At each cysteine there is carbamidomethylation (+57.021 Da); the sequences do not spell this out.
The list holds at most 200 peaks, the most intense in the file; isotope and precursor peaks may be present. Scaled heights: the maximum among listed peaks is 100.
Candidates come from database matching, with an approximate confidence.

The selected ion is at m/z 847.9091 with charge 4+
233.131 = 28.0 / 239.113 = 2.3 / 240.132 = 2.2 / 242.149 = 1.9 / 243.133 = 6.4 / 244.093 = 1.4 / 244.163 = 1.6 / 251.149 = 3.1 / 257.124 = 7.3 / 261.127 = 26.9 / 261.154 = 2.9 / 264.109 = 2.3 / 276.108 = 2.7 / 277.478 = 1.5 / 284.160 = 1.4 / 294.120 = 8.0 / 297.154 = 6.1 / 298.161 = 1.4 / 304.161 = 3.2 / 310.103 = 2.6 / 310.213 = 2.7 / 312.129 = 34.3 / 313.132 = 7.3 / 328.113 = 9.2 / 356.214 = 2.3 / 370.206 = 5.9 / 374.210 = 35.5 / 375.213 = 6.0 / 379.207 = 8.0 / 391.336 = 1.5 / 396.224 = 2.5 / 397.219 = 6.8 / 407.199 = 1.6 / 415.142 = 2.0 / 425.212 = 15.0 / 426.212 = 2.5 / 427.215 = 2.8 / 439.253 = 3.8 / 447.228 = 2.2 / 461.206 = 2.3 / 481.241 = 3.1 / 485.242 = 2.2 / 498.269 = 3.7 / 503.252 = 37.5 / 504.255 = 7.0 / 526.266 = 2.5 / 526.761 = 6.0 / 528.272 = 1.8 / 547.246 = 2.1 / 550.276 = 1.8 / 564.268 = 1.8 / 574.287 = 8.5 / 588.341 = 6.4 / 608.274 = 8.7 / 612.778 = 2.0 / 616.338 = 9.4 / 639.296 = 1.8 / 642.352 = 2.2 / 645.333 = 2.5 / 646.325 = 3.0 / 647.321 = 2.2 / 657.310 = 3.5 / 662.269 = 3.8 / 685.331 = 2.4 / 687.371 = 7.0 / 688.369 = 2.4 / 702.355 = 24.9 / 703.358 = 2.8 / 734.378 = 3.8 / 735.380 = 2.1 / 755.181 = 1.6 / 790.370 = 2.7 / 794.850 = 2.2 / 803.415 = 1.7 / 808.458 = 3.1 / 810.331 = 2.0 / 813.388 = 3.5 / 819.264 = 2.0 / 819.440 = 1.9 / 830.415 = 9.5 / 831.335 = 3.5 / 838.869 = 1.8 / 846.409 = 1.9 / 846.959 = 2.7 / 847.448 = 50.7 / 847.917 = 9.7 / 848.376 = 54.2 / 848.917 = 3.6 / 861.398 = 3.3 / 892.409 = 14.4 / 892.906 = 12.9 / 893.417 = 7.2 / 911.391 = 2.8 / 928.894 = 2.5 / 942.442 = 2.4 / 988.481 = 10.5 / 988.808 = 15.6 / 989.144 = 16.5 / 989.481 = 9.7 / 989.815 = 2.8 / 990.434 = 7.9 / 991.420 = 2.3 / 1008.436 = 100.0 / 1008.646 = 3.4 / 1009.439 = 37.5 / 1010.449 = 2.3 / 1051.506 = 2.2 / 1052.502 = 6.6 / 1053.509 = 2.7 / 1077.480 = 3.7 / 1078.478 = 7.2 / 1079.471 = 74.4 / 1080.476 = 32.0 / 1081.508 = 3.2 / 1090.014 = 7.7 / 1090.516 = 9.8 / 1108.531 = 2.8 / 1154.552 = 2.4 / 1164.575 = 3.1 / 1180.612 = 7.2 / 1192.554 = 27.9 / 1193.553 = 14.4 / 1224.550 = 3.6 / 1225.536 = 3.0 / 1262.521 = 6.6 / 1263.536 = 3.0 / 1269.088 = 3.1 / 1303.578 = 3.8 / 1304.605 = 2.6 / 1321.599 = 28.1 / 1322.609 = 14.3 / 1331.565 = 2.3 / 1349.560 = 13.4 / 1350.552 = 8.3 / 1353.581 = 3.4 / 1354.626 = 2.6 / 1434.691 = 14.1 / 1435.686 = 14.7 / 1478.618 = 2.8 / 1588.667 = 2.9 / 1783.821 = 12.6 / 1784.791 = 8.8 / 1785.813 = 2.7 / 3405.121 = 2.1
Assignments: y2 +ER 304.161, y4 +EN 547.246, y5 +D 662.269, y6 +K 790.370, y7 +A 861.398, y8 +E 990.434, y9 +S 1077.480, y10 +F 1224.550, y10^2 612.778, y11 +E 1353.581, y15 1783.821, y15^2 892.409, y19^2 1090.014, y22^2 +TEK 1269.088, y26^3 988.481, b3 +SSH 312.129, b4 +L 425.212, b10 1081.508, b13 +KPQ 1434.691, b3-H2O 294.120, b4-H2O 407.199, b12-NH3^2 645.333, a4 397.219, b3+i 313.132, b4+i 426.212, y15^2+i 892.906, y26^3+i 988.808, y26^3+2i 989.144, y26^3+3i 989.481, y9+i 1078.478, y19^2+i 1090.516, b13+i 1435.686
First choice: SSHLPTEVTEKPQAVPVSFEFSEAKDENER picked at isotope +1 (confidence 35%) or SSHLPTEVTEKPQ[Deamidated]AVPVSFEFSEAKDENER (confidence 20%) or another sequence or form (confidence 45%)
Deamidation and a 13C precursor both add about 1 Da.

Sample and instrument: The sample was prepared from Mus musculus. Experimental condition: material: whole brain; genotype: wild type (Grb2 fl/fl control). The protease used was trypsin. These are HCD spectra acquired on Q Exactive Plus.